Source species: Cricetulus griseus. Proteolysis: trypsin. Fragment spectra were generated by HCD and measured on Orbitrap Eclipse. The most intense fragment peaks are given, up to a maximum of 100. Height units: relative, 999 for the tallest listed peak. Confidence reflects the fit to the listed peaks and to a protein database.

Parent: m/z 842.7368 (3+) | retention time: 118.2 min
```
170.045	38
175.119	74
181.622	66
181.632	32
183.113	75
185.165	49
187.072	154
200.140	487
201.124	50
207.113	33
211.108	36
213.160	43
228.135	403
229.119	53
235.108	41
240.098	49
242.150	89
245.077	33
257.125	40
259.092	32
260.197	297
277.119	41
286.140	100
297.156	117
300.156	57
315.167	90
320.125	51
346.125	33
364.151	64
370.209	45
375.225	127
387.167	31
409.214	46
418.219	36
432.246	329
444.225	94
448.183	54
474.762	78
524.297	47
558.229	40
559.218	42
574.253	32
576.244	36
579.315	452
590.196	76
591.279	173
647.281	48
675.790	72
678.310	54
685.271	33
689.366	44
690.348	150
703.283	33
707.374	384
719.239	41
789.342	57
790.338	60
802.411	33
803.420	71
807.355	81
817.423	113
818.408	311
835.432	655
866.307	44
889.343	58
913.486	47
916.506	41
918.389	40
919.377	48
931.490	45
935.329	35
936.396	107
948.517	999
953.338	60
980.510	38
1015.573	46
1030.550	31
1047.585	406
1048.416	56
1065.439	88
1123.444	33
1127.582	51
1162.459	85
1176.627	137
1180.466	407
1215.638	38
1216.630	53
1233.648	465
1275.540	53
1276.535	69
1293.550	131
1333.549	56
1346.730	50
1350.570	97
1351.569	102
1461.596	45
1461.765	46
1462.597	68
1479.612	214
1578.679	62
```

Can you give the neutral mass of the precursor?
In daltons, 2525.189, from (m/z − 1.00728) × 3.

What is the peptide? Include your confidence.
NLSFESEEEDLGEVLQQFGDLK
Estimated probability: 99%
Other candidates: nothing close

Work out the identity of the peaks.
y8 (948.52), y7 (835.43), a2 (200.14), y11 (1233.65), y5 (579.32), b10 (1180.47), y9 (1047.59), b2 (228.14), y6 (707.37), y4 (432.25), y7-17 (818.41), y2 (260.20), b13 (1479.61), b5 (591.28), internal GE (187.07), y6-17 (690.35), y10 (1176.63), b11 (1293.55), y3 (375.23), b3-18 (297.16), y7-18 (817.42), b8 (936.40), b12 M+1 (1351.57), internal DLG (286.14), b12 (1350.57), b4-18 (444.23), b3 (315.17), internal LQ (242.15), b9 (1065.44), b10-18 (1162.46), b7 (807.36), y8^2 (474.76), internal LS-18 (183.11), b11-17 (1276.54), b13-17 (1462.60), internal SFE (364.15), b14 (1578.68), internal LGE (300.16), b7-18 (789.34), b12-17 (1333.55), b9-17 (1048.42), b6 (678.31), internal QFGD (448.18), y11-17 (1216.63), b11-18 (1275.54), internal DL (229.12), internal FGD (320.13), internal LS (201.12), y12 (1346.73), internal VL-28 (185.17), b8-17 (919.38), y9^2 (524.30), y13 (1461.77), y7-18^2 (409.21), y8-17 (931.49), b13-18 (1461.60), internal LQQ (370.21), y6-18 (689.37), internal VL (213.16), internal SF (235.11), internal FE (277.12), internal QQ (257.13), b8-18 (918.39), y11-18 (1215.64), b2-17 (211.11), y7^2 (418.22), internal ESE (346.13), internal ED (245.08), internal SF-28 (207.11), b5-17 (574.25), internal EE (259.09), y9-17 (1030.55)

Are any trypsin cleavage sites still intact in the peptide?
No site was missed.

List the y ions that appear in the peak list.
y2, y3, y4, y5, y6, y7, y8, y9, y10, y11, y12 and y13.

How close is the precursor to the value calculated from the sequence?
Theoretical m/z = 842.7343, thus error = +3.0 ppm.

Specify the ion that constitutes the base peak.
The signal at m/z 948.517 is annotated y8: the last 8 residues (LQQFGDLK), charge 1+.